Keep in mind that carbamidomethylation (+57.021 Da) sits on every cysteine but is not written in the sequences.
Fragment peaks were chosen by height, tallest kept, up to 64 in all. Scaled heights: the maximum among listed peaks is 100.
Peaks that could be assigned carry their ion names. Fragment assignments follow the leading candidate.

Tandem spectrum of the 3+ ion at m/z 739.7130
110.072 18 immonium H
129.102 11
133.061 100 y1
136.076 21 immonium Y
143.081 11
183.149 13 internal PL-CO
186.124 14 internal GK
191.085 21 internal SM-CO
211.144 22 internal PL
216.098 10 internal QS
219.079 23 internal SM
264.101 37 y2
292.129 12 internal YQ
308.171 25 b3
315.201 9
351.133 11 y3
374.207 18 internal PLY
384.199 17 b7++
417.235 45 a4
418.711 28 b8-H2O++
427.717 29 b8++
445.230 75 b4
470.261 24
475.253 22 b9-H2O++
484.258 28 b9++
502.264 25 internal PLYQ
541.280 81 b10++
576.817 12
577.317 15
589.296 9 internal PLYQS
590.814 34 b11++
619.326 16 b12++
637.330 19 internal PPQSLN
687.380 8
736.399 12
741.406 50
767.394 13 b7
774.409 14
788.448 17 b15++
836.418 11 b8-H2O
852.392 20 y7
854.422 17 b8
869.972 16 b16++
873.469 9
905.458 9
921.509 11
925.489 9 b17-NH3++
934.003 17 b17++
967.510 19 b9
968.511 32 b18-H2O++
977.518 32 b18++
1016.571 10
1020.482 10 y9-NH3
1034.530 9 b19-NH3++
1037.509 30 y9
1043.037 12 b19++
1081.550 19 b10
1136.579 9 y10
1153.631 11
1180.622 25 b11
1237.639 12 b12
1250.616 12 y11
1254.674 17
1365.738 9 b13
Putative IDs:
1. LGHHPPQSLNVGKPLYQSMN [near certain]
Modifications: none
Elemental formula: C98H153N29O28S
Precursor error: +0.5 ppm
Share of listed intensity explained: 83%
Source protein: F-box only protein 42 (FBXO42, Q6P3S6)
Protein positions: 621-640
Observed mass: 2216.117 Da
Order taken from the database: L1-H3, P5-Q7, P14-L15

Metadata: Species: Homo sapiens. The experiment used HCD for fragmentation.